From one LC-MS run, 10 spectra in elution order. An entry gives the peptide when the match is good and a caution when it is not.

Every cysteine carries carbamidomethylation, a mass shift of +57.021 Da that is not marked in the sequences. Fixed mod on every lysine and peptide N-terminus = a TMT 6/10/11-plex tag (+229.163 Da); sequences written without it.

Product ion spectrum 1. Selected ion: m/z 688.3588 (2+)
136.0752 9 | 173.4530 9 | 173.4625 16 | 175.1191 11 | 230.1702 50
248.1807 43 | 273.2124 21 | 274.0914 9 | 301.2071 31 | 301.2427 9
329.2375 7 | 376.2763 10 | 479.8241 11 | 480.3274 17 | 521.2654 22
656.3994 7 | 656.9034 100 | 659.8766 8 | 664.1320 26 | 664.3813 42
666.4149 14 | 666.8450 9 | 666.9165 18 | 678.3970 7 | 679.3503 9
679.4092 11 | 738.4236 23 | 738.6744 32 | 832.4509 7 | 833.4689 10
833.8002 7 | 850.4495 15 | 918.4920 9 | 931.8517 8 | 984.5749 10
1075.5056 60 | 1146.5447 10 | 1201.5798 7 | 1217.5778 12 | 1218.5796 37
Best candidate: APSTYTYTSR
Confidence in the match: low, 55%
Interpreted peaks: 175.1191: y1 | 1075.5056: y9 | 301.2071: b1 | 850.4495: b6 | 273.2124: a1 | 679.3503: parent-18^2 | 136.0752: immonium Y | 230.1702: cleaved tag

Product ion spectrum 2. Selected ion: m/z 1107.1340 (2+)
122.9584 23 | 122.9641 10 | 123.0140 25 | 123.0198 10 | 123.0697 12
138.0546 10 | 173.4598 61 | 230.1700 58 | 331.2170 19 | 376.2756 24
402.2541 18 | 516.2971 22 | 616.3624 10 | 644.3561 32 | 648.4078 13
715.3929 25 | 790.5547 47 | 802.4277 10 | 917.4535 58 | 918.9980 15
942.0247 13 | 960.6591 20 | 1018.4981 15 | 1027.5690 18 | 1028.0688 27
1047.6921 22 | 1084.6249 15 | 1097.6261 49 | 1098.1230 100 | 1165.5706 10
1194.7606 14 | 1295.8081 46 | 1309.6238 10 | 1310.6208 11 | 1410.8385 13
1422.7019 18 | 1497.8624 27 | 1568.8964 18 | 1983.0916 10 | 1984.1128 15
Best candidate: TANQASDTFSGIGKK at M+1
Confidence in the match: high, 99%
Interpreted peaks: 376.2756: y1 | 790.5547: y3 | 960.6591: y5 | 1047.6921: y6 | 1194.7606: y7 | 1295.8081: y8 | 648.4078: y8^2 | 1410.8385: y9 | 1497.8624: y10 | 1568.8964: y11 | 331.2170: b1 | 402.2541: b2 | 516.2971: b3 | 644.3561: b4 | 715.3929: b5 | 802.4277: b6 | 917.4535: b7 | 1018.4981: b8 | 1165.5706: b9 | 1309.6238: b11 | 1422.7019: b12 | 918.9980: b14^2 | 616.3624: a4 | 1097.6261: parent-18^2 | 1098.1230: parent-17^2 | 230.1700: cleaved tag | 1310.6208: b11 iso1

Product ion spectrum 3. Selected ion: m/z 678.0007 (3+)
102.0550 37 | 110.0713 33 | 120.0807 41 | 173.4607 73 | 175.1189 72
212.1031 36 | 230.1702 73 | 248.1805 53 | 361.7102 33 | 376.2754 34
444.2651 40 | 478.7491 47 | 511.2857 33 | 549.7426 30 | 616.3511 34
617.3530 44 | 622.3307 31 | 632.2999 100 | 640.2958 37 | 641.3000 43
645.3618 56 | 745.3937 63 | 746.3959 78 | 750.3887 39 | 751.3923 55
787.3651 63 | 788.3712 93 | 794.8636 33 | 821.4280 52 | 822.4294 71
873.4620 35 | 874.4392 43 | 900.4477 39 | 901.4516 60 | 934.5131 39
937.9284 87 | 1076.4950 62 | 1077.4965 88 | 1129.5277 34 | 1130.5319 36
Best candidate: no peptide assigned

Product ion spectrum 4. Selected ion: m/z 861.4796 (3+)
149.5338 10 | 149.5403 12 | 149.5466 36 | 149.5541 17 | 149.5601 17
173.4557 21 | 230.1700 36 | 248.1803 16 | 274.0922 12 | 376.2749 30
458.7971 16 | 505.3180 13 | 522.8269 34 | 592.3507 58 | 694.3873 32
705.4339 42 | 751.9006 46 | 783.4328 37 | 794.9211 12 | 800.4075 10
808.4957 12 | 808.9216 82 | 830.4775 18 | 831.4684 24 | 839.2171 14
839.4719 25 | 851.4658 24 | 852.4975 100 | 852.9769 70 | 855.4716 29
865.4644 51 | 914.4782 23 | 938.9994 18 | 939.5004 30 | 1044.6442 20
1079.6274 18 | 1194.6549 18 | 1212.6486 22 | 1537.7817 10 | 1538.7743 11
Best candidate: SLKEQPMDDNIFISEK at M+1
Confidence in the match: high, 99%
Interpreted peaks: 376.2749: y1 | 505.3180: y2 | 592.3507: y3 | 705.4339: y4 | 852.4975: y5 | 1079.6274: y7 | 1194.6549: y8 | 1537.7817: y11 | 458.7971: b4^2 | 1044.6442: b5 | 522.8269: b5^2 | 694.3873: b8^2 | 751.9006: b9^2 | 808.9216: b10^2 | 865.4644: b11^2 | 938.9994: b12^2 | 800.4075: b10-17^2 | 855.4716: parent-17^3 | 230.1700: cleaved tag | 939.5004: b12^2 iso1 | 1538.7743: y11 iso1

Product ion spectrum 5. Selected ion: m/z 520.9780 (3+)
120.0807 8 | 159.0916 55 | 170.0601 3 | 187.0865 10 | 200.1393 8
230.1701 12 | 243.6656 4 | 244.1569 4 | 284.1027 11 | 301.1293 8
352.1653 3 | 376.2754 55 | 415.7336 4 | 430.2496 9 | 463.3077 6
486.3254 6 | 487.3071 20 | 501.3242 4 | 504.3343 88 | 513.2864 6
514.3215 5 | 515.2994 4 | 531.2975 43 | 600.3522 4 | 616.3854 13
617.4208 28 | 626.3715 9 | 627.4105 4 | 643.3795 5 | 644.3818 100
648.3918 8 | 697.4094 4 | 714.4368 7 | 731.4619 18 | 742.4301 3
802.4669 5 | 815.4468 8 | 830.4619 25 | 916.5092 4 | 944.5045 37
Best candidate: AETLWNIQK
Confidence in the match: high, 99%
Interpreted peaks: 376.2754: y1 | 504.3343: y2 | 617.4208: y3 | 731.4619: y4 | 430.2496: b2 | 531.2975: b3 | 644.3818: b4 | 830.4619: b5 | 944.5045: b6 | 486.3254: y2-18 | 487.3071: y2-17 | 244.1569: y2-17^2 | 714.4368: y4-17 | 513.2864: b3-18 | 626.3715: b4-18 | 616.3854: a4 | 802.4669: a5 | 916.5092: a6 | 515.2994: parent-17^3 | 301.1293: internal WN | 159.0916: immonium W | 230.1701: cleaved tag

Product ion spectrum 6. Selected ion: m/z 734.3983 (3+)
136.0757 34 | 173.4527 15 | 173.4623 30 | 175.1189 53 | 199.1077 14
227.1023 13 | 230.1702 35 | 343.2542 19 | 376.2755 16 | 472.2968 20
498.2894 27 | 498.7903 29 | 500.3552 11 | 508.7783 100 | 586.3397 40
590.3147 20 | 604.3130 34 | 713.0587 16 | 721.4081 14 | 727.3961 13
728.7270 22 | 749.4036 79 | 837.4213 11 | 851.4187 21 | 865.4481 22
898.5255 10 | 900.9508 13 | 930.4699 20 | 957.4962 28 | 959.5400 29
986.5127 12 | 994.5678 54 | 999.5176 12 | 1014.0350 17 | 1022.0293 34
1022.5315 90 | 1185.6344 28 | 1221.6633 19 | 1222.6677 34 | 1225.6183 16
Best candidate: LENYPIPEPGPNEVLLR with a sodium ion in place of a proton (+21.982 Da) (unlocalised)
Confidence in the match: fairly high, 90%
Interpreted peaks: 175.1189: y1 | 500.3552: y4 | 994.5678: y9 | 865.4481: y15^2 | 343.2542: b1 | 472.2968: b2 | 586.3397: b3 | 749.4036: b4 | 959.5400: b6 | 1225.6183: y11-17 | 721.4081: a4 | 728.7270: parent-17^3 | 136.0757: immonium Y | 230.1702: cleaved tag

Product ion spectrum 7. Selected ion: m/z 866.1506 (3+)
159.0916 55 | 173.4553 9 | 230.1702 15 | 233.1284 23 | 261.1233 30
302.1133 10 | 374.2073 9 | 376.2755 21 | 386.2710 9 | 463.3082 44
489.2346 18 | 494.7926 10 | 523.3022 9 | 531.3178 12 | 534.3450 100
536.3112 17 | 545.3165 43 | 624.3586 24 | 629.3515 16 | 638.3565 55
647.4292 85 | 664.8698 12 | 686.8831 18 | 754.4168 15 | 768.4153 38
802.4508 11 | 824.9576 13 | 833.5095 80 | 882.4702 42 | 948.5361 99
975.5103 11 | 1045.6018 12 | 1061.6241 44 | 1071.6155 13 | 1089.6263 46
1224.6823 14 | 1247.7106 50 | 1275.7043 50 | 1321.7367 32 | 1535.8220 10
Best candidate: RPGIYTATWPYLN(+0.98)WIASK
Confidence in the match: high, 99%
Interpreted peaks: 376.2755: y1 | 463.3082: y2 | 534.3450: y3 | 647.4292: y4 | 833.5095: y5 | 948.5361: y6 | 1061.6241: y7 | 531.3178: y7^2 | 1224.6823: y8 | 1321.7367: y9 | 754.4168: y10^2 | 386.2710: b1 | 494.7926: b7^2 | 1089.6263: b8 | 545.3165: b8^2 | 1275.7043: b9 | 638.3565: b9^2 | 686.8831: b10^2 | 1535.8220: b11 | 768.4153: b11^2 | 824.9576: b12^2 | 882.4702: b13^2 | 975.5103: b14^2 | 1071.6155: b8-18 | 536.3112: b8-18^2 | 629.3515: b9-18^2 | 1247.7106: a9 | 233.1284: internal PY-28 | 261.1233: internal PY | 302.1133: internal N(+0.98)W | 374.2073: internal PYL | 489.2346: internal PYLN(+0.98) | 159.0916: immonium W | 230.1702: cleaved tag

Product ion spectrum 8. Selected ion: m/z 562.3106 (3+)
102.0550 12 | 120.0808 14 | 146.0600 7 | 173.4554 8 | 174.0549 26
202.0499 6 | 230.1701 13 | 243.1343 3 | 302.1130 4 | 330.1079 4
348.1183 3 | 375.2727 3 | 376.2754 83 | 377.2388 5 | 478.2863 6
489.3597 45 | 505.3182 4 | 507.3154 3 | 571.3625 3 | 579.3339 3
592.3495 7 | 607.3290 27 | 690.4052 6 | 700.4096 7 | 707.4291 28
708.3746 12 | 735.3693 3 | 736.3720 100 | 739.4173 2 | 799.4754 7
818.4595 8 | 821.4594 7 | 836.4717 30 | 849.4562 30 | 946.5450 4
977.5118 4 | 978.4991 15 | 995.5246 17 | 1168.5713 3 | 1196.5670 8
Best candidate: FTEEIEW(+31.99)LK
Confidence in the match: fairly high, 90%
Interpreted peaks: 376.2754: y1 | 489.3597: y2 | 707.4291: y3 | 836.4717: y4 | 377.2388: b1 | 478.2863: b2 | 607.3290: b3 | 736.3720: b4 | 849.4562: b5 | 978.4991: b6 | 1196.5670: b7 | 690.4052: y3-17 | 818.4595: y4-18 | 579.3339: a3 | 708.3746: a4 | 821.4594: a5 | 1168.5713: a7 | 243.1343: internal EI | 330.1079: internal EW(+31.99)-18 | 348.1183: internal EW(+31.99) | 102.0550: immonium E | 120.0808: immonium F | 230.1701: cleaved tag

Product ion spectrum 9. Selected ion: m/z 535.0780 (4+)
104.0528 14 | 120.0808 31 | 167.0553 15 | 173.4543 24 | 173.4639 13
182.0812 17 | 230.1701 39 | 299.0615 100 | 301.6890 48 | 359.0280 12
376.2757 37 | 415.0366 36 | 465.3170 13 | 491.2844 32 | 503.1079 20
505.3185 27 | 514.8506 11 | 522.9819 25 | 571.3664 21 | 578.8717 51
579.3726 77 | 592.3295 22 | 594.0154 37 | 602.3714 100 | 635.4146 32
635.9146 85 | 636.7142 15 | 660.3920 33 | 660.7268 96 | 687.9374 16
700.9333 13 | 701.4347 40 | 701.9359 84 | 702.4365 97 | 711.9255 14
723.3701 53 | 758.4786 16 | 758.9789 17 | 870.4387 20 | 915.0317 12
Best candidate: unidentified

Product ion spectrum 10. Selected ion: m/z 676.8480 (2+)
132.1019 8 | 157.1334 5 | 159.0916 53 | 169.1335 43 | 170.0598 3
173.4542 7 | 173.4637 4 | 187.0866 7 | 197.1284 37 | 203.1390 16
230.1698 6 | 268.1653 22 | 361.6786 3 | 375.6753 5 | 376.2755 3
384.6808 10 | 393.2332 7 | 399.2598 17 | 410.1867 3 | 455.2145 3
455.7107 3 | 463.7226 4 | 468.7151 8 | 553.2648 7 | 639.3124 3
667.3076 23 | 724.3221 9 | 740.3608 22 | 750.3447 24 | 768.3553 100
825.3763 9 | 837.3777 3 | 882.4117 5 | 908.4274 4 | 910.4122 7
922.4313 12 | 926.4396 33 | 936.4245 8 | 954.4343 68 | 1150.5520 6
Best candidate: YCNTWPVAI
Confidence in the match: high, 99%
Interpreted peaks: 132.1019: y1 | 203.1390: y2 | 399.2598: y4 | 393.2332: b1 | 553.2648: b2 | 667.3076: b3 | 768.3553: b4 | 954.4343: b5 | 1150.5520: b7 | 750.3447: b4-18 | 936.4245: b5-18 | 639.3124: a3 | 740.3608: a4 | 926.4396: a5 | 169.1335: internal PV-28 | 197.1284: internal PV | 268.1653: internal PVA | 159.0916: immonium W | 230.1698: cleaved tag

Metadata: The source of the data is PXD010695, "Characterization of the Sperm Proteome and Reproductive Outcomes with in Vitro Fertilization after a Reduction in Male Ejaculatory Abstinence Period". The sample material stems from Homo sapiens. Conditions of this sample: material: sperm from semen; clinical group: normal. The digestion used trypsin. Instrument: Orbitrap Fusion; fragmentation: HCD.